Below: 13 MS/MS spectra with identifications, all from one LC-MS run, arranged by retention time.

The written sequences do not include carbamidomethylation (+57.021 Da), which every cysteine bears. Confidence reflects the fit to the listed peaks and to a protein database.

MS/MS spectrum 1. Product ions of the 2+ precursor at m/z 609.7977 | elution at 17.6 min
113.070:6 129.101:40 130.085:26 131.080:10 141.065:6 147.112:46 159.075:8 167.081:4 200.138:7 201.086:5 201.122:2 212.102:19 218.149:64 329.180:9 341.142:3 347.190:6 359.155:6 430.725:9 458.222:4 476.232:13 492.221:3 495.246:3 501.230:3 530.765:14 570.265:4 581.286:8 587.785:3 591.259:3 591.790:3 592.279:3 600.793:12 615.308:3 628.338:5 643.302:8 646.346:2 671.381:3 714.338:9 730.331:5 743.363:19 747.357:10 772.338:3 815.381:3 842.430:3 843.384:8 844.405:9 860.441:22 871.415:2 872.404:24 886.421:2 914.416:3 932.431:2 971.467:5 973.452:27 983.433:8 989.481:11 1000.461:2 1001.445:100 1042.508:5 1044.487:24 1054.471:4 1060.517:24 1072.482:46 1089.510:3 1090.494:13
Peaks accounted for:
  129.101 y1-H2O
  130.085 y1-NH3
  131.080 a2
  141.065 b2-H2O
  147.112 y1
  159.075 b2
  200.138 y2-H2O
  201.086 int(AE)
  201.122 y2-NH3
  212.102 b3-H2O
  218.149 y2
  329.180 y3-H2O
  341.142 b4-H2O
  347.190 y3
  359.155 b4
  430.725 y7++
  458.222 y4-H2O
  476.232 y4
  492.221 b9-H2O++
  495.246 y8++
  501.230 b9++
  530.765 y9++
  581.286 y10++
  591.259 y5
  600.793 prec-H2O++
  628.338 b6
  730.331 y6-NH3
  743.363 b7
  747.357 y6
  842.430 y7-H2O
  844.405 a8
  860.441 y7
  872.404 b8
  971.467 y8-H2O
  973.452 a9
  983.433 b9-H2O
  989.481 y8
  1001.445 b9
  1042.508 y9-H2O
  1044.487 a10
  1054.471 b10-H2O
  1060.517 y9
  1072.482 b10
Interpretation: GTAEIRDEEAK (confident, 99%)
Modified residues: none
Formula: C49H83N15O21
Precursor error: -6.5 ppm
Organism: Flavobacterium johnsoniae

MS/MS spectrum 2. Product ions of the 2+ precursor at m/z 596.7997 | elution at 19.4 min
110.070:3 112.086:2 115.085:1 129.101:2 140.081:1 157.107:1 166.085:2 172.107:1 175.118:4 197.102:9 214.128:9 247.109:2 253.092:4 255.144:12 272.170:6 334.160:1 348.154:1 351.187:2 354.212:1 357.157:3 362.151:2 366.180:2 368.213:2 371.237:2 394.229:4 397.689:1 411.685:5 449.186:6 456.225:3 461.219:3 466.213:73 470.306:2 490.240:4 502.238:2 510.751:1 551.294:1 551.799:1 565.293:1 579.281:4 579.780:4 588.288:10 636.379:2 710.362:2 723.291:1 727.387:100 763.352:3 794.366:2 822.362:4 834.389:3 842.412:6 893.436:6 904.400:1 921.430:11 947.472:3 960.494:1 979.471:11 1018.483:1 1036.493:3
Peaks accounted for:
  110.070 imm H
  112.086 imm R-NH3
  157.107 y1-H2O
  175.118 y1
  197.102 b2-NH3
  214.128 b2
  253.092 int(HD)
  255.144 y2-NH3
  272.170 y2
  334.160 b3-NH3
  351.187 b3
  354.212 y3-NH3
  357.157 int(PCV)
  362.151 b6++
  371.237 y3
  411.685 b7++
  449.186 b4-NH3
  456.225 int(PCVV)
  461.219 b8++
  466.213 b4
  470.306 y4
  490.240 y8++
  588.288 prec-NH3++
  710.362 y6-NH3
  723.291 b6
  727.387 y6
  794.366 a7
  822.362 b7
  842.412 y7
  893.436 a8
  904.400 b8-NH3
  921.430 b8
  979.471 y8
  1018.483 b9
Interpretation: GRHDPCVVPR (confident, 99%)
Modified residues: only the fixed ones
Formula: C49H81N19O14S
Precursor error: -6.9 ppm
Organism: Flavobacterium johnsoniae

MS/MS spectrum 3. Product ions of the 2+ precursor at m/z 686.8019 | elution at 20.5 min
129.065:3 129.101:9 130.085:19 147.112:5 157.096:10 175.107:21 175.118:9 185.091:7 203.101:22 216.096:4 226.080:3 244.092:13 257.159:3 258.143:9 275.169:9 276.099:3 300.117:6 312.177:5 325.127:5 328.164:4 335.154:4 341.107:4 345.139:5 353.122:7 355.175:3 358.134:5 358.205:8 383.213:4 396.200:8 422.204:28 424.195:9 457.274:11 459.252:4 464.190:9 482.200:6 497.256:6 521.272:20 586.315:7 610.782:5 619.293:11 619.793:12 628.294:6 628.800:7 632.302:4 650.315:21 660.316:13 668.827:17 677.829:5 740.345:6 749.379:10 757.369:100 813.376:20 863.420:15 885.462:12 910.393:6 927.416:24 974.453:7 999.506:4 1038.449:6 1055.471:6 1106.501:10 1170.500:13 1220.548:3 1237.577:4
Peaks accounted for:
  129.101 y1-H2O
  130.085 y1-NH3
  147.112 y1
  175.107 a2
  185.091 b2-H2O
  203.101 b2
  257.159 y2-H2O
  258.143 y2-NH3
  275.169 y2
  300.117 b3-H2O
  345.139 int(TDQ)
  358.134 int(DQN)
  358.205 y3-CH4SO
  422.204 y3
  457.274 y4-CH4SO
  521.272 y4
  586.315 y5-CH4SO
  632.302 y5-H2O
  650.315 y5
  749.379 y6-CH4SO
  813.376 y6
  863.420 y7-CH4SO
  910.393 y7-NH3
  927.416 y7
  1038.449 y8-NH3
  1055.471 y8
  1106.501 y9-CH4SO
  1170.500 y9
Interpretation: TTDQNYEVM(+15.99)QK (confident, 99%)
Modified residues: oxidation on M9
Formula: C56H89N15O23S
Precursor error: -6.1 ppm
Organism: Flavobacterium johnsoniae

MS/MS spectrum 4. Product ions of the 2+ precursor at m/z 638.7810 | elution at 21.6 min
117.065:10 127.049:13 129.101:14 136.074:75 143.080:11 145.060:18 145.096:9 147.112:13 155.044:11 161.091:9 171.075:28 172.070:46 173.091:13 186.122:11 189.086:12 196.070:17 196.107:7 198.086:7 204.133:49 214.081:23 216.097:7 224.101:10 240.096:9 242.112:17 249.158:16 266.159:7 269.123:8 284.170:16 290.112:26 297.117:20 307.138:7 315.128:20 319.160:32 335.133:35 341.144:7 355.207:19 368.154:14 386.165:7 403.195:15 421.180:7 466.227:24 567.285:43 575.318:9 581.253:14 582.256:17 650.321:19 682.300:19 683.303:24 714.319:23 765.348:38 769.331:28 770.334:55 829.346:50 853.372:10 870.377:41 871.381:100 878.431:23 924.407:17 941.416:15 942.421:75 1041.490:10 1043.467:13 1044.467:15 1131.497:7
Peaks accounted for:
  129.101 y1-H2O
  136.074 imm Y
  147.112 y1
  155.044 b2-NH3
  172.070 b2
  266.159 y2-H2O
  284.170 y2
  307.138 a3
  335.133 b3
  355.207 y3
  421.180 int(PDAH)
  567.285 y5
  650.321 y6-CH4SO
  714.319 y6
  765.348 y7-CH4SO
  829.346 y7
  878.431 y8-CH4SO
  942.421 y8
  1041.490 y9-CH4SO
Interpretation: GNYLDM(+15.99)PDAHK (confident, 99%)
Modified residues: oxidation on M6
Formula: C54H81N15O19S
Precursor error: -6.2 ppm
Organism: Flavobacterium johnsoniae
Probable co-eluting peptide: GSSTATSTDFDGK, charge 2, m/z 637.28; its peaks: b2 145.060, y2 204.133, y3 319.160, y4 466.227, y5 581.253, y6 682.300, y7 769.331, y8 870.377, y9 941.416

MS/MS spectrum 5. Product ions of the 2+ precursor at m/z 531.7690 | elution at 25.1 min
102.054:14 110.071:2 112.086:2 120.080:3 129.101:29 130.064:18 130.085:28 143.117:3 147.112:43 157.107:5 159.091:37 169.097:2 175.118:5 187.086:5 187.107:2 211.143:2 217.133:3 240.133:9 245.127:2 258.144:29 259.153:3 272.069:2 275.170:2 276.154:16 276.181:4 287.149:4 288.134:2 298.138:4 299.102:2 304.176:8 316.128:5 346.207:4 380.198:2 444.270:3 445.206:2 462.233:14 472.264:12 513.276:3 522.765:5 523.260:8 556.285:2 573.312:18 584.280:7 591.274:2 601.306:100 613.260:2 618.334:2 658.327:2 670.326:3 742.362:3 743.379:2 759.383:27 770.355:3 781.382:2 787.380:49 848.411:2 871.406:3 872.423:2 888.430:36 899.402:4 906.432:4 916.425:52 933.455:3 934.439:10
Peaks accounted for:
  102.054 imm E
  112.086 imm R-NH3
  120.080 imm F
  129.101 y1-H2O
  130.085 y1-NH3
  147.112 y1
  159.091 imm W
  169.097 int(PA)
  217.133 int(FP-CO)
  245.127 int(FP)
  258.144 y2-H2O
  276.154 y2
  276.181 a2
  287.149 b2-NH3
  288.134 int(EW-CO)
  298.138 int(PAE)
  304.176 b2
  316.128 int(EW)
  444.270 a4
  445.206 y3-NH3
  462.233 y3
  472.264 b4
  522.765 prec-H2O++
  523.260 prec-NH3++
  573.312 a5
  584.280 b5-NH3
  591.274 y4
  601.306 b5
  613.260 int(PAEWE)
  770.355 b6-NH3
  787.380 b6
  888.430 a7
  899.402 b7-NH3
  906.432 y7
  916.425 b7
Interpretation: RFPAEWEK (confident, 99%)
Modified residues: none
Formula: C50H71N13O13
Precursor error: -5.6 ppm
Organism: Flavobacterium johnsoniae

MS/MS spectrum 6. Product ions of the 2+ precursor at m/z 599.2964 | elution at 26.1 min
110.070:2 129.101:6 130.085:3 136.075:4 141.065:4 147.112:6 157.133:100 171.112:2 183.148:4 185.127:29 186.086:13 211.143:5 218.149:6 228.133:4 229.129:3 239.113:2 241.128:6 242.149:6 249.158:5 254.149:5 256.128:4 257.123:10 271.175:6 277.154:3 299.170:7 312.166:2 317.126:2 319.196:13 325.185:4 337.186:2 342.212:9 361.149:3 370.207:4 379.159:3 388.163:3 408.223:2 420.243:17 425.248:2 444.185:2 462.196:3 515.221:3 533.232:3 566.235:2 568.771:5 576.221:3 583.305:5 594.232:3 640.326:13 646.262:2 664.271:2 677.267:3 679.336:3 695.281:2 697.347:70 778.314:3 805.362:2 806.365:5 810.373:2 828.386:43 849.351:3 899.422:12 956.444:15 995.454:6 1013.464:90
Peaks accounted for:
  129.101 y1-H2O
  130.085 y1-NH3
  136.075 imm Y
  147.112 y1
  157.133 a2
  171.112 int(LG)
  185.127 b2
  186.086 int(GGA)
  218.149 y2
  228.133 int(LGG)
  242.149 b3
  271.175 a4
  299.170 b4
  317.126 int(GGAM)
  319.196 y3
  342.212 a5
  370.207 b5
  379.159 int(GGYT)
  420.243 y4
  583.305 y5
  640.326 y6
  679.336 y7-H2O
  697.347 y7
  810.373 y8-H2O
  828.386 y8
  899.422 y9
  956.444 y10
  995.454 y11-H2O
  1013.464 y11
Interpretation: ALGGAMGGYTTAK (confident, 99%)
Modified residues: none
Formula: C51H84N14O17S
Precursor error: -6.4 ppm
Organism: Flavobacterium johnsoniae

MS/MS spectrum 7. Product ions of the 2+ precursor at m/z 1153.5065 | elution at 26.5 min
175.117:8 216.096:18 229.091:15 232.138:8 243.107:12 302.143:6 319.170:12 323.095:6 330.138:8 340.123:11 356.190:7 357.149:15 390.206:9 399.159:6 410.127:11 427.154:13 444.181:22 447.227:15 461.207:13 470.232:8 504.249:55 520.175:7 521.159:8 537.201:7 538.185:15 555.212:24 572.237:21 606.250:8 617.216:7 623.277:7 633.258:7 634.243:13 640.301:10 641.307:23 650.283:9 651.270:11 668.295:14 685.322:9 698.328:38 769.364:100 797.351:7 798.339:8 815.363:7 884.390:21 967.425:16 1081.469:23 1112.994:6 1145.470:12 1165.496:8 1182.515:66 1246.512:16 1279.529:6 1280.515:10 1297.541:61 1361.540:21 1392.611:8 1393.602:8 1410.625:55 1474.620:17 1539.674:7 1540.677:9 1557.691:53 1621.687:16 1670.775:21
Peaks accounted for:
  175.117 y1
  216.096 b2
  229.091 int(NN)
  232.138 y2
  243.107 int(NQ)
  302.143 a3
  319.170 y3
  330.138 b3
  356.190 int(NQL)
  357.149 int(NNQ)
  390.206 y4
  427.154 b4-NH3
  444.181 b4
  447.227 y5
  470.232 int(NNQL)
  504.249 y6
  555.212 b5-NH3
  572.237 b5
  641.307 y7
  668.295 b6-NH3
  685.322 b6
  698.328 y8
  769.364 y9
  815.363 b7-NH3
  884.390 y10
  967.425 y11-CH4SO
  1081.469 y12-CH4SO
  1145.470 y12
  1182.515 y13-CH4SO
  1246.512 y13
  1297.541 y14-CH4SO
  1361.540 y14
  1410.625 y15-CH4SO
  1474.620 y15
  1557.691 y16-CH4SO
  1621.687 y16
  1670.775 y17-CH4SO
Interpretation: TNNNQLFLDTNM(+15.99)DAGHGGASGR (confident, 99%)
Modified residues: oxidation on M12
Formula: C92H144N32O36S
Precursor error: -6.8 ppm
Organism: Flavobacterium johnsoniae

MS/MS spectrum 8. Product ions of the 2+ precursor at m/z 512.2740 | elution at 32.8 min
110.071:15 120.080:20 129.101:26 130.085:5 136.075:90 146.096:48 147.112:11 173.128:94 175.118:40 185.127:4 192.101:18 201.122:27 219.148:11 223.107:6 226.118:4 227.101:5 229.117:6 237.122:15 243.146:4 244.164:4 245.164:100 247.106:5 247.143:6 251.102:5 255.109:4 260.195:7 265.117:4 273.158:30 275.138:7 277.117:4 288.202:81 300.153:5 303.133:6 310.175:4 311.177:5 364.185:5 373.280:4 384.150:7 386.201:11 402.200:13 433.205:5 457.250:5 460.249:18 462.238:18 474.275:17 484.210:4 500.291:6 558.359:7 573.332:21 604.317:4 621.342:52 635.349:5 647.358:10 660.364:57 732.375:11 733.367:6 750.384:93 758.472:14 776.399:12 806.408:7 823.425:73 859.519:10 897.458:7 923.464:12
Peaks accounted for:
  136.075 imm Y
  173.128 a2
  175.118 y1
  201.122 b2
  223.107 int(YS-CO)
  229.117 int(DI)
  251.102 int(YS)
  288.202 y2
  364.185 b3
  386.201 y3-NH3
  433.205 b4-H2O
  460.249 y4
  573.332 y5
  660.364 y6
  823.425 y7
Interpretation: SLYSIGDIR (confident, 99%)
Modified residues: none
Formula: C45H74N12O15
Precursor error: -6.1 ppm
Organism: Flavobacterium johnsoniae
Probable co-eluting peptide: YTSLNAILK, charge 2, m/z 511.79; its peaks: y1 147.112, y2 260.195, b2 265.117, y3 373.280, y5 558.359, y7 758.472, y8 859.519

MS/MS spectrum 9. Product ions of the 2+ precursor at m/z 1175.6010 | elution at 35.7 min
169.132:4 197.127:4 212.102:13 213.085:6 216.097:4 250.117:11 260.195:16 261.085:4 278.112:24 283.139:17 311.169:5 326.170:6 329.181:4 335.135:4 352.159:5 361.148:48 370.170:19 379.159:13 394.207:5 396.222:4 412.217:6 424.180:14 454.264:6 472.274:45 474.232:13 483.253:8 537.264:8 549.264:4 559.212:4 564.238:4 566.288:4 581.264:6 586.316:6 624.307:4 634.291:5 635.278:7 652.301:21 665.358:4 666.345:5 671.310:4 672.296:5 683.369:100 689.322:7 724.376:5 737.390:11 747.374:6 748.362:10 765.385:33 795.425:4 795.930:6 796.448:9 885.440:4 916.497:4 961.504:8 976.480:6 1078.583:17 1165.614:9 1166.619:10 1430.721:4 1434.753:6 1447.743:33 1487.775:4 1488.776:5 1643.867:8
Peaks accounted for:
  169.132 int(PV-CO)
  197.127 int(PV)
  212.102 int(PN)
  213.085 int(PD)
  216.097 int(QS)
  250.117 a2
  260.195 y2
  261.085 b2-NH3
  278.112 b2
  283.139 int(PGQ)
  326.170 int(PDL)
  329.181 int(TIGG)
  361.148 b3-H2O
  370.170 int(PGQS)
  379.159 b3
  396.222 int(PNAI)
  424.180 int(PNPD)
  454.264 y4-H2O
  472.274 y4
  474.232 b4-H2O
  537.264 int(PNPDL)
  549.264 b5
  566.288 int(PVPGQS)
  581.264 int(PGQSPN)
  586.316 y5
  665.358 y6-H2O
  666.345 y6-NH3
  683.369 y6
  689.322 b7-H2O
  724.376 y14++
  796.448 y7
  885.440 b9-H2O
  1078.583 y10
  1165.614 y11
  1166.619 y11 isotope
  1430.721 y14-NH3
  1447.743 y14
  1643.867 y16
Interpretation: NYTIGGTPVPGQSPNAIPNPDLK (confident, 99%)
Modified residues: none
Formula: C104H164N28O34
Precursor error: -3.8 ppm
Organism: Flavobacterium johnsoniae

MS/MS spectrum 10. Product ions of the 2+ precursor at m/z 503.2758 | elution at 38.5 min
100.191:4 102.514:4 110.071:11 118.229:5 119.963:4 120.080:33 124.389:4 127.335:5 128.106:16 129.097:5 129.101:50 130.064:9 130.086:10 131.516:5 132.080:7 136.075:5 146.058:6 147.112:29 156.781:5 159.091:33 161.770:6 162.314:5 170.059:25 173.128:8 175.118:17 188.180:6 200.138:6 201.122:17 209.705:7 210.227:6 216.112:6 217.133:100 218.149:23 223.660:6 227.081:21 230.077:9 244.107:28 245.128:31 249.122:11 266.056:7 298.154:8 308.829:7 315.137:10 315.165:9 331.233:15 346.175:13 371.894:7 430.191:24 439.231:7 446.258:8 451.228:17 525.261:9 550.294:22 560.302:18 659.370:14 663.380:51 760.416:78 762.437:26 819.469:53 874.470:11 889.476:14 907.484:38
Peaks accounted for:
  120.080 imm F
  159.091 imm W
  175.118 y1
  216.112 a2
  244.107 b2
  451.228 y3
  550.294 y4
  663.380 y5
  819.469 y7
Interpretation: WGVLVFER (confident, 99%)
Modified residues: none
Formula: C49H72N12O11
Precursor error: -7.3 ppm
Organism: Flavobacterium johnsoniae

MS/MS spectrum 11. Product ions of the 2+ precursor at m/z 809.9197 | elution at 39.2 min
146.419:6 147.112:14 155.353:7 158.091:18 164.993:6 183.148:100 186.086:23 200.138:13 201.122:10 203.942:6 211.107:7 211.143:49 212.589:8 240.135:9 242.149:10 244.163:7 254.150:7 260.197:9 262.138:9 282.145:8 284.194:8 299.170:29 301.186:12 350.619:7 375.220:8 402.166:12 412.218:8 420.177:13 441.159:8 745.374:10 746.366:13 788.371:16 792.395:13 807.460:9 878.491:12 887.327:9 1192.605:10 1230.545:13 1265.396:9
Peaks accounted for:
  147.112 y1
  158.091 a2
  186.086 b2
  260.197 y2
  282.145 b3-NH3
  299.170 b3
  375.220 y3
  807.460 y7
  878.491 y8
  1192.605 y12
Interpretation: NAIQAGADAFLTADLK (confident, 99%)
Modified residues: none
Formula: C71H115N19O24
Precursor error: -7.0 ppm
Organism: Flavobacterium johnsoniae

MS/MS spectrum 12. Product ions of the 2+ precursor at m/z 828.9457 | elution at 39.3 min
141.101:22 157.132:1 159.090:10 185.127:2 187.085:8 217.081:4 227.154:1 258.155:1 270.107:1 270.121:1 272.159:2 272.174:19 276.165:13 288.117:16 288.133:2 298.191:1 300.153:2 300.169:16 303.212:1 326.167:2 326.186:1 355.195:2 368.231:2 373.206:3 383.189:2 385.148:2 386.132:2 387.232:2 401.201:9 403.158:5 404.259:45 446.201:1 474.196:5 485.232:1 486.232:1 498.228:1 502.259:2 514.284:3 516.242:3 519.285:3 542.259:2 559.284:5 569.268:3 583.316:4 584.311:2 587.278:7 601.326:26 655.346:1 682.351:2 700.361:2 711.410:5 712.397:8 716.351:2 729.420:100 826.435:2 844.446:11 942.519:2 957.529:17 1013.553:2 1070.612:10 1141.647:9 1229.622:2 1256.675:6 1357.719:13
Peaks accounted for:
  157.132 int(AI-CO)
  159.090 imm W
  185.127 int(AI)
  217.081 int(TD)
  258.155 int(TR)
  270.107 int(TDA-H2O)
  270.121 int(WT-H2O)
  272.174 a2
  288.117 int(TDA)
  288.133 int(WT)
  300.153 int(DAI)
  300.169 b2
  303.212 y2
  326.167 int(IDP)
  385.148 int(WTD-H2O)
  387.232 y3-NH3
  401.201 int(TDAI)
  403.158 int(WTD)
  404.259 y3
  474.196 int(WTDA)
  498.228 b4-H2O
  502.259 y4-NH3
  516.242 b4
  519.285 y4
  559.284 a5
  569.268 b5-H2O
  583.316 int(PLDTR)
  587.278 b5
  682.351 b6-H2O
  700.361 b6
  711.410 y6-H2O
  712.397 y6-NH3
  729.420 y6
  826.435 y7-H2O
  844.446 y7
  957.529 y8
  1070.612 y9
  1141.647 y10
  1256.675 y11
  1357.719 y12
Interpretation: LWTDAIIDPLDTRK (confident, 99%)
Modified residues: none
Formula: C75H121N19O23
Precursor error: -6.9 ppm
Organism: Flavobacterium johnsoniae

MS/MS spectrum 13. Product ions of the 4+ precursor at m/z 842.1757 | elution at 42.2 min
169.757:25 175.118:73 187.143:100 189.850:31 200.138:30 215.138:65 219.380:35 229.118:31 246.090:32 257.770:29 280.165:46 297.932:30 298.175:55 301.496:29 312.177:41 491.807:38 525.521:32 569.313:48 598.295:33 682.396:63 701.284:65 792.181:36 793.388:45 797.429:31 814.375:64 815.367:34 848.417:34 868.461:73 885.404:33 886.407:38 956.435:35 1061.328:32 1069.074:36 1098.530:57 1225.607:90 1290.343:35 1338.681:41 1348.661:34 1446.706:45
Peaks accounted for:
  175.118 y1
  187.143 a2
  215.138 b2
  298.175 b3-H2O
  312.177 y2
  569.313 y4
  682.396 y5
  797.429 y6
  868.461 y7
  1225.607 y10
  1338.681 y11
Interpretation: LTTIDQPGFEM(+15.99)GHTAVSILIDEIADIKEHR (fairly confident, 90%)
Modified residues: oxidation on M11
Formula: C147H237N39O49S
Precursor error: -7.0 ppm
Organism: Flavobacterium johnsoniae

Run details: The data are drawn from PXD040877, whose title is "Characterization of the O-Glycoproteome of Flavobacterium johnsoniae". The sample was sourced from Flavobacterium johnsoniae UW101. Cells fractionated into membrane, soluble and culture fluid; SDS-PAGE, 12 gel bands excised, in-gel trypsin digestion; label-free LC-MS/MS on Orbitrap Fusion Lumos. Digestion was done with trypsin. Source instrument: Orbitrap Fusion Lumos.